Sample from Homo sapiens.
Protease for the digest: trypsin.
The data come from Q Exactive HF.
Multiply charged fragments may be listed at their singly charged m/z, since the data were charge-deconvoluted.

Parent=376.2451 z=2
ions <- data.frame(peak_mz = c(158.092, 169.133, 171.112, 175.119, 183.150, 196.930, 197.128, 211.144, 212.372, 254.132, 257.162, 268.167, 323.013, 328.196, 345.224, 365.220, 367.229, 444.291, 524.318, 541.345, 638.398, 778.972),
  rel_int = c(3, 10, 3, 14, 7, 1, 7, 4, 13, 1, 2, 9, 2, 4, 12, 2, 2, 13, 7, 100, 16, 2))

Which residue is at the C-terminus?
Arginine, written R.

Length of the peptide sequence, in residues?
Residues: 7.

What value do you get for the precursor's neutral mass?
750.476 Da, from (m/z − 1.00728) × 2.

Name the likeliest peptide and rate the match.
IPPVAVR
Est. probability: 0.90
Alternatives: LPPVAVR, probability 0.10
Mass alone cannot separate the I and L versions.

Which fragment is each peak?
y1-NH3 158.09, int PV-CO 169.13, int VA 171.11, y1 175.12, a2 183.15, int PV 197.13, b2 211.14, y2-NH3 257.16, int PVA 268.17, y3-NH3 328.20, y3 345.22, int PPVA 365.22, y4 444.29, y5-NH3 524.32, y5 541.35, y6 638.40

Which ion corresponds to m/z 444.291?
The ion y4 gives the peak at m/z 444.291; it corresponds to the last 4 residues (VAVR), charge 1+.

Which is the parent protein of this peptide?
Chromodomain-helicase-DNA-binding protein 4 (CHD4, Q14839), residues 1878 to 1884; number of other genes with the same peptide: 1.

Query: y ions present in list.
y1, y3, y4, y5 and y6.